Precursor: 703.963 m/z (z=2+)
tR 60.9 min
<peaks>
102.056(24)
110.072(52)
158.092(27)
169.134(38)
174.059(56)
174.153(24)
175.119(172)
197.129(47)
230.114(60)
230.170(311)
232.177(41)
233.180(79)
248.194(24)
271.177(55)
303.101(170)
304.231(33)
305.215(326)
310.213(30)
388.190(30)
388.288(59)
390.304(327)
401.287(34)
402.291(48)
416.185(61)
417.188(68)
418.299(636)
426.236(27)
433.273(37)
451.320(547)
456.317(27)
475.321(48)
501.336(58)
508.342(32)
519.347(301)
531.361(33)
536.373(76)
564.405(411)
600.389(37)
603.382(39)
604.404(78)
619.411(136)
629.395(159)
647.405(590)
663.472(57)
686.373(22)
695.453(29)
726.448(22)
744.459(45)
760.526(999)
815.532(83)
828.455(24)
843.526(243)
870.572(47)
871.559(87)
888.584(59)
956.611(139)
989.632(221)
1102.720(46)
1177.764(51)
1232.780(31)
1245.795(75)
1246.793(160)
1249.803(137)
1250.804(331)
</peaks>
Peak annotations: 451.320 = y1+ +K[+304.2071], 564.405 = y2+ +L, 663.472 = y3+ +V, 760.526 = y4+ +P, 888.584 = y5+ +Q, 989.632 = y6+ +T, 418.299 = b1+ +[+304.2071]-I, 519.347 = b2+ +T, 647.405 = b3+ +Q, 744.459 = b4+ +P, 843.526 = b5+ +V, 956.611 = b6+ +L, 871.559 = y5-NH3+, 501.336 = b2-H2O+, 629.395 = b3-H2O+, 726.448 = b4-H2O+, 390.304 = a1+, 619.411 = a3+, 815.532 = a5+, 695.453 = precursor-NH3++, 169.134 = internal-PV-CO, 197.129 = internal-PV, 230.114 = internal-TQ, 310.213 = internal-PVL, 426.236 = internal-TQPV, 305.215 = cleaved tag
Sequence: [+304.2071]-ITQPVLK[+304.2071]
Confidence: almost certain, 99%
Calculated mass: 1405.9154 Da
Bonds covered: 6 of 6
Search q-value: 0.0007
Source protein: Ribosome assembly protein METTL17, mitochondrial (METTL17, Q9H7H0)
Organism: Homo sapiens

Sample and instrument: The sample: organism: Homo sapiens; influenza A virus; strain: A549; material: cells; fraction: F14. The sample was digested using trypsin. Fragmentation | HCD.